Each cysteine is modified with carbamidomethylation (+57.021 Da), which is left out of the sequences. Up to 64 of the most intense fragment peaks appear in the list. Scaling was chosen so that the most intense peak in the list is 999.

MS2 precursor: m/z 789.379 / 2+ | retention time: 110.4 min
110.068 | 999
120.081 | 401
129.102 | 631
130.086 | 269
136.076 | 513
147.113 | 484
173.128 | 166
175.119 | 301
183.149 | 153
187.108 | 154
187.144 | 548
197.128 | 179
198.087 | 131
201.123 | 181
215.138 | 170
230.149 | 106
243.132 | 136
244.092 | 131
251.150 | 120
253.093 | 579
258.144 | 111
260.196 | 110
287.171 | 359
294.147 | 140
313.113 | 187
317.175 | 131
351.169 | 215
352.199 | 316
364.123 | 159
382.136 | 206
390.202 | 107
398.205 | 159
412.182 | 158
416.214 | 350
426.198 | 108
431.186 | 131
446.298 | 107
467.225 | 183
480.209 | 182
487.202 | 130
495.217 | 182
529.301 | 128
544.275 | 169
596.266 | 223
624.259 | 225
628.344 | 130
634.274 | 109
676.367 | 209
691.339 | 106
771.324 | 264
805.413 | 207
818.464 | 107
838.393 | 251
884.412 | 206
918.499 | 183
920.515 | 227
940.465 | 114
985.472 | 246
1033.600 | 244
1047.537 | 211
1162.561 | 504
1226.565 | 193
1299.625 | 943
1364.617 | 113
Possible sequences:
#1 TLHDELEFIEGM[+15.9949]K (confidence 0.99)
Modified residues: oxidation on M12 | Calculated mass: 1576.7443 Da | Backbone bonds with an ion: 9 of 12 | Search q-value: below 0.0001 | Observed mass: 1576.743 Da
Marked peaks:
* 120.081 = immonium F
* 129.102 = y1-H2O
* 130.086 = y1-NH3
* 147.113 = y1
* 187.144 = a2
* 197.128 = b2-H2O
* 215.138 = b2
* 230.149 = y2-CH4SO
* 287.171 = y3-CH4SO
* 294.147 = y2
* 351.169 = y3
* 352.199 = b3
* 364.123 = internal-HDE-H2O
* 382.136 = internal-HDE
* 390.202 = internal-LEF
* 416.214 = y4-CH4SO
* 426.198 = y7-H2O^2
* 467.225 = b4
* 480.209 = y4
* 487.202 = internal-DELE
* 495.217 = internal-LHDE
* 596.266 = b5
* 676.367 = y6-CH4SO
* 691.339 = b6-H2O
* 805.413 = y7-CH4SO
* 838.393 = b7
* 1047.537 = y9-CH4SO
* 1162.561 = y10-CH4SO
* 1226.565 = y10
* 1299.625 = y11-CH4SO

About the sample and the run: Derived from Schistosoma mansoni. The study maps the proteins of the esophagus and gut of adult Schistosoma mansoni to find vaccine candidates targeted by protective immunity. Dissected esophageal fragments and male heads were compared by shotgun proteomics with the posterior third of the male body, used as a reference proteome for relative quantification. Conditions of this sample: material: male head; time: adult, 45 days after mouse infection; sex: male. The digest was prepared with trypsin.